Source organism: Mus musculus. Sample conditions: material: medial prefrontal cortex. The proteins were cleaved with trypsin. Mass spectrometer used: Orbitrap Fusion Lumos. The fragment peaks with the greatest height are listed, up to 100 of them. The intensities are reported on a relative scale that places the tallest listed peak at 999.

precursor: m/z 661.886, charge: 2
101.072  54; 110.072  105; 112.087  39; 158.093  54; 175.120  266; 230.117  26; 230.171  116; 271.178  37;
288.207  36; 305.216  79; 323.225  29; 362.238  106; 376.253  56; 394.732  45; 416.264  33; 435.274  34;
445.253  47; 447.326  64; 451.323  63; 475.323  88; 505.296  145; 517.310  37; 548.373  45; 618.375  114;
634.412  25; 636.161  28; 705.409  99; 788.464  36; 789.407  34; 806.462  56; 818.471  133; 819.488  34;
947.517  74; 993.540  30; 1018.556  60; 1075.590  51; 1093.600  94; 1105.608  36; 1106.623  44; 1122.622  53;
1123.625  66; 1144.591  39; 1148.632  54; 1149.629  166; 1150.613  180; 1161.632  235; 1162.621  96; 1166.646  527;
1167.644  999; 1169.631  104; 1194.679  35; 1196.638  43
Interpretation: (tmtpro)-AEISTTQLR
Probability correct: 0.99
Close rivals: none
PTMs: a TMTpro tag on the N-terminus | Elemental formula: C50[13C]7H100N14[15N]2O19 | Calculated monoisotopic mass: 1321.7526 Da | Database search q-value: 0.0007 | Protein match: Protein WWC2 (Wwc2, Q6NXJ0) | Location: 166-174 | Protein's organism: Mus musculus | Measured neutral mass: 1321.757 Da
Fragment matches:
175.120 → y1
288.207 → y2
416.264 → y3
517.310 → y4
818.471 → y7
947.517 → y8
376.253 → b1
505.296 → b2
618.375 → b3
705.409 → b4
806.462 → b5
1148.632 → b8
158.093 → y1-NH3
271.178 → y2-NH3
1018.556 → b7-NH3
101.072 → imm. Q
112.087 → imm. R-NH3
305.216 → tag ion